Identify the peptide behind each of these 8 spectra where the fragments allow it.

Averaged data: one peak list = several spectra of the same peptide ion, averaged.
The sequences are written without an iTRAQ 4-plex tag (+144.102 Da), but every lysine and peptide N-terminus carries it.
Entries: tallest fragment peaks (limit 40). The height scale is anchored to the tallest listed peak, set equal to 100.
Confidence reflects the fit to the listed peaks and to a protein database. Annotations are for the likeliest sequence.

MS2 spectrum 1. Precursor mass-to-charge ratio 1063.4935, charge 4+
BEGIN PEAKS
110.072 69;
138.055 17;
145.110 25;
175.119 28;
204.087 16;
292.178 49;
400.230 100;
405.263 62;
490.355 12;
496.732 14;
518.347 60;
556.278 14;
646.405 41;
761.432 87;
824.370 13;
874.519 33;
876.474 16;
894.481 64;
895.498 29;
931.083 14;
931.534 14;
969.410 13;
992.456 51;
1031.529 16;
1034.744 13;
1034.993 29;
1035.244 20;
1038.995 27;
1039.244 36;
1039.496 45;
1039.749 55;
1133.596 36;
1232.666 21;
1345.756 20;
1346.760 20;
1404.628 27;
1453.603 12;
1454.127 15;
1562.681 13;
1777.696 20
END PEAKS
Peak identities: y3 = 400.230, b5 = 761.432, immonium H = 110.072, y9-H3PO4 = 894.481, b2 = 405.263, b3 = 518.347, parent-H3PO4⁴⁺ iso3 = 1039.749, y9 = 992.456, b1 = 292.178, parent-H3PO4⁴⁺ iso2 = 1039.496, b4 = 646.405, b9 = 1133.596, parent-H3PO4⁴⁺ iso1 = 1039.244, b6 = 874.519, y9-H3PO4 iso1 = 895.498, y1 = 175.119, parent-H3PO4⁴⁺ = 1038.995, y25-H3PO4²⁺ = 1404.628, intact tag = 145.110, b10 = 1232.666, b11 iso1 = 1346.760, b11 = 1345.756, y25²⁺ iso1 = 1454.127, y9²⁺ = 496.732, b7 = 931.534, y25³⁺ = 969.410, y7 = 824.370, a3 = 490.355, y25²⁺ = 1453.603
Candidate sequences:
1) FILQDLGSDVIPEDDEERGELYDDVDHPAAVSS[Phospho]PQR	75%
2) FILQDLGSDVIPEDDEERGELYDDVDHPAAVS[Phospho]SPQR	15%

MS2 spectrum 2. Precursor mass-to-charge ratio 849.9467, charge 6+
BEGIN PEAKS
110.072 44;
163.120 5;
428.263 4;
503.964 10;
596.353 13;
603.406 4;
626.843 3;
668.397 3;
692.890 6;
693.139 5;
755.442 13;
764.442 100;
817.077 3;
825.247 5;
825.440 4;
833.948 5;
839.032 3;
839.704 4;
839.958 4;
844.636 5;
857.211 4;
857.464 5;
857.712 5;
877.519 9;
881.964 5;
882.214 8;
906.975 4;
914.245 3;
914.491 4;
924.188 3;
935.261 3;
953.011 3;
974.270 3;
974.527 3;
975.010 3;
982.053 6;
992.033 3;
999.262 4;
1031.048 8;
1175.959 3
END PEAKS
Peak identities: y8 = 764.442, immonium H = 110.072, y6 = 596.353, b12-H3PO4²⁺ = 755.442, y9 = 877.519, b16²⁺ = 1031.048, b16-H3PO4²⁺ = 982.053, b3 = 603.406, y4 = 428.263
Candidate sequences:
1) SVKPQLAQGRSS[Phospho]PQLDPLRKS[Phospho]PTMEQAVQTASAHLPAPAPVGR	30%
2) SVKPQLAQGRSS[Phospho]PQLDPLRKSPTMEQAVQTAS[Phospho]AHLPAPAPVGR	10%

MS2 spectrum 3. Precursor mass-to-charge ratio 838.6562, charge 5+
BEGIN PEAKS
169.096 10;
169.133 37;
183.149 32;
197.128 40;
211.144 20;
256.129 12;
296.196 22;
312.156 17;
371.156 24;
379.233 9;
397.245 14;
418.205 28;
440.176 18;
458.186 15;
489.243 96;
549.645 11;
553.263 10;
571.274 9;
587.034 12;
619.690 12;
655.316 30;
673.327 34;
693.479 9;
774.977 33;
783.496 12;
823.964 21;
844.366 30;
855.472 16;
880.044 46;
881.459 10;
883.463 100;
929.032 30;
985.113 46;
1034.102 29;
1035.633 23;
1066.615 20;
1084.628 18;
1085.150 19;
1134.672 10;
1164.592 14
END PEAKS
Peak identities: b8 = 883.463, b4 = 489.243, y16-H3PO4²⁺ = 985.113, y14-H3PO4²⁺ = 880.044, int(PV) = 197.128, int(PV-CO) = 169.133, b6 = 673.327, y12-H3PO4²⁺ = 774.977, int(PI-CO) = 183.149, b6-H2O = 655.316, y14²⁺ = 929.032, y16²⁺ = 1034.102, b3 = 418.205, int(PASD) = 371.156, y17-H3PO4²⁺ = 1035.633, int(PVV) = 296.196, y12²⁺ = 823.964, y9-H3PO4 = 1066.615, int(PI) = 211.144, y17²⁺ = 1084.628, int(DPV) = 312.156, a8 = 855.472, int(PASDS) = 458.186, y9 = 1164.592, int(PVVT) = 397.245, y6-H3PO4 = 783.496, int(APS) = 256.129, y14³⁺ = 619.690, y12³⁺ = 549.645, int(AP) = 169.096, int(PASDSL) = 571.274, int(PLPLK) = 693.479, int(PIPA) = 379.233
Candidate sequences:
1) DSAAPSPIPASDSLSADPVVTPLPLPLKPGEPGLRS[Phospho]K	90%

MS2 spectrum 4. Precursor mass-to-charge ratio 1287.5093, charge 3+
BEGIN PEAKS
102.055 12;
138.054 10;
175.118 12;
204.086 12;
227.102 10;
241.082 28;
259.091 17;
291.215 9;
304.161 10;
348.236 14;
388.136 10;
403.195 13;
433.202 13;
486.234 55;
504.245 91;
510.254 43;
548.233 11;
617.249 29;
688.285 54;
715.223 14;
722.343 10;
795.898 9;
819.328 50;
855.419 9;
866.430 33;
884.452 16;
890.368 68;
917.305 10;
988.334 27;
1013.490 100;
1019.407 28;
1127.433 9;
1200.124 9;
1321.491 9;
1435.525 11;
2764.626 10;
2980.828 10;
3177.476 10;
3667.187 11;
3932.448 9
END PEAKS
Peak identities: b8 = 1013.490, b3 = 504.245, y8-H3PO4 = 890.368, b3-H2O = 486.234, y6-H3PO4 = 688.285, y7-H3PO4 = 819.328, int(PPSVE) = 510.254, b7-H2O = 866.430, y5-H3PO4 = 617.249, int(EE-H2O) = 241.082, y9-H3PO4 = 1019.407, y8 = 988.334, int(EE) = 259.091, b7 = 884.452, y5 = 715.223, b2 = 403.195, y3 = 433.202, y1 = 175.118, immonium E = 102.055, y4 = 548.233, y12-H3PO4 = 1435.525, int(EEE) = 388.136, y2 = 304.161, int(EP) = 227.102, y7 = 917.305
Candidate sequences:
1) EETPPSVEPEEEEDTEDAGLDDWEAMAS[Phospho]DEER	90%

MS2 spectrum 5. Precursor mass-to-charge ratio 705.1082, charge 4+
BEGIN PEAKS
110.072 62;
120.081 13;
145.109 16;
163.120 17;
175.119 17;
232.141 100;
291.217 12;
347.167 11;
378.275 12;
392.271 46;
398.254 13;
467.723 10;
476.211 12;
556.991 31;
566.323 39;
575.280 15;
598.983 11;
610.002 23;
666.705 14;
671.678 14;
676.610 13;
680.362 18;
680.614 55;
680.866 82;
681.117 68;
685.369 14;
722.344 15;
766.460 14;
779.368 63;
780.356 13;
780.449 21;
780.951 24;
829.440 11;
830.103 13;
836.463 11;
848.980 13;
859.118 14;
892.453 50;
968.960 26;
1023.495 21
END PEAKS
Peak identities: y2 = 232.141, parent-H3PO4⁴⁺ iso1 = 680.866, parent-H3PO4⁴⁺ iso2 = 681.117, y7 = 779.368, immonium H = 110.072, parent-H3PO4⁴⁺ = 680.614, y8 = 892.453, b5-H3PO4²⁺ = 392.271, y16²⁺ = 968.960, b11-H3PO4²⁺ iso1 = 780.951, b11-H3PO4²⁺ = 780.449, y9 = 1023.495, b14³⁺ = 680.362, y1 = 175.119, intact tag = 145.109, y6 = 722.344, y5 = 575.280, immonium F = 120.081, b12-H3PO4²⁺ = 848.980, b3-H3PO4 = 398.254, y4 = 476.211, y3 = 347.167, b11²⁺ = 829.440, b12³⁺ = 598.983
Candidate sequences:
1) ALS[Phospho]LKPQEREHHMLGFVEDGR	99%

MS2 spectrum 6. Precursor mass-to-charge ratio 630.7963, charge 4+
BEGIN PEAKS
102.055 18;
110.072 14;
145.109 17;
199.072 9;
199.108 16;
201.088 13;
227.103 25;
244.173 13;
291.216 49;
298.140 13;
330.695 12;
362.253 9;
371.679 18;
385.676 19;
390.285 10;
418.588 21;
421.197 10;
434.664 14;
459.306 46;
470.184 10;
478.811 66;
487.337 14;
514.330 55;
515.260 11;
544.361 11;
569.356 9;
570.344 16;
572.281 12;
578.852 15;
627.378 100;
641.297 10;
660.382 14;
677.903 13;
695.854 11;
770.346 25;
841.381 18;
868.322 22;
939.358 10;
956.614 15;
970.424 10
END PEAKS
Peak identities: y9²⁺ = 627.378, y6²⁺ = 478.811, y7²⁺ = 514.330, y1 = 291.216, y3 = 459.306, int(PE) = 227.103, b7-H3PO4 = 868.322, y9³⁺ = 418.588, immonium E = 102.055, intact tag = 145.109, int(TP) = 199.108, int(EAPK) = 570.344, y8²⁺ = 578.852, y6 = 956.614, int(PEA) = 298.140, int(EA) = 201.088, y10²⁺ = 677.903, b5-H3PO4 = 572.281, b4-H3PO4 = 515.260, b8-H3PO4 = 939.358, y2 = 362.253, y4-H2O = 569.356
Candidate sequences:
1) TAS[Phospho]EGS[Phospho]EAETPEAPKQPAK	55%
2) T[Phospho]ASEGS[Phospho]EAETPEAPKQPAK	40%

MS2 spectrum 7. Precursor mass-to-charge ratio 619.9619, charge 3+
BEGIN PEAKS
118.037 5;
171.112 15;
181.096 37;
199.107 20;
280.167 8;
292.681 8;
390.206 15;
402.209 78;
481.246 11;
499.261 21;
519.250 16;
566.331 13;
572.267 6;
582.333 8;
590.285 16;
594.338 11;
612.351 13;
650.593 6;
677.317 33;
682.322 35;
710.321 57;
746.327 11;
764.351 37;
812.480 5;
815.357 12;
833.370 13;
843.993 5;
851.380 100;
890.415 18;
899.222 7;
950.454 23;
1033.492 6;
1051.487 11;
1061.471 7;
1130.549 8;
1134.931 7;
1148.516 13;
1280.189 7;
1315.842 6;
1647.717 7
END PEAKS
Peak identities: y8 = 851.380, b3-H3PO4 = 402.209, b5 = 710.321, y7 = 764.351, int(PT-H2O) = 181.096, a5 = 682.322, y6 = 677.317, y9 = 950.454, b4-H3PO4 = 499.261, int(PT) = 199.107, b7-H2O = 890.415, y5 = 590.285, y4 = 519.250, y3 = 390.206, int(PT-CO) = 171.112, y8-H2O = 833.370, b5-H3PO4 = 612.351, y10 = 1051.487, y7-H2O = 746.327, y11-H2O = 1130.549, y5-H2O = 572.267, y10-H2O = 1033.492
Candidate sequences:
1) SST[Phospho]PLPTVSSSAENTR	55%
2) SS[Phospho]TPLPTVSSSAENTR	35%
3) S[Phospho]STPLPTVSSSAENTR	10%

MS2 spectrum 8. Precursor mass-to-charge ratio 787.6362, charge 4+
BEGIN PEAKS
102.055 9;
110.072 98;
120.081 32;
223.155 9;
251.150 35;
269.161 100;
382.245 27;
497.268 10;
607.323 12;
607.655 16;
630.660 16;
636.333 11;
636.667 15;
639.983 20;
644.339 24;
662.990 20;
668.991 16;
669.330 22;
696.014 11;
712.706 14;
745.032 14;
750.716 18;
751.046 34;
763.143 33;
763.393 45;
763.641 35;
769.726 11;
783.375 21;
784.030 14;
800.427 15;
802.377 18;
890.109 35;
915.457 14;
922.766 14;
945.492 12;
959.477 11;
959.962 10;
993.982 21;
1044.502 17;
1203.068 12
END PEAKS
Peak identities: y2 = 269.161, immonium H = 110.072, parent-H3PO4⁴⁺ iso1 = 763.393, parent-H3PO4⁴⁺ iso2 = 763.641, y2-H2O = 251.150, parent-H3PO4⁴⁺ = 763.143, immonium F = 120.081, y3 = 382.245, y5 = 644.339, b15³⁺ iso1 = 669.330, b18³⁺ = 783.375, b15-H2O²⁺ = 993.982, b14³⁺ = 639.983, b19³⁺ = 802.377, y9 = 1044.502, b15³⁺ = 668.991, y7 = 800.427, b22³⁺ = 922.766, y8 = 915.457, b17³⁺ = 745.032, b19²⁺ = 1203.068, b14²⁺ = 959.477, b14²⁺ iso1 = 959.962, y4 = 497.268, immonium E = 102.055
Candidate sequences:
1) RSS[Phospho]RPPEIREEEVQSVEDGVFDIHL	45%
2) RS[Phospho]SRPPEIREEEVQSVEDGVFDIHL	35%
3) RSSRPPEIREEEVQS[Phospho]VEDGVFDIHL	5%

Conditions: organism=Mus musculus. The peptide ions were fragmented by HCD.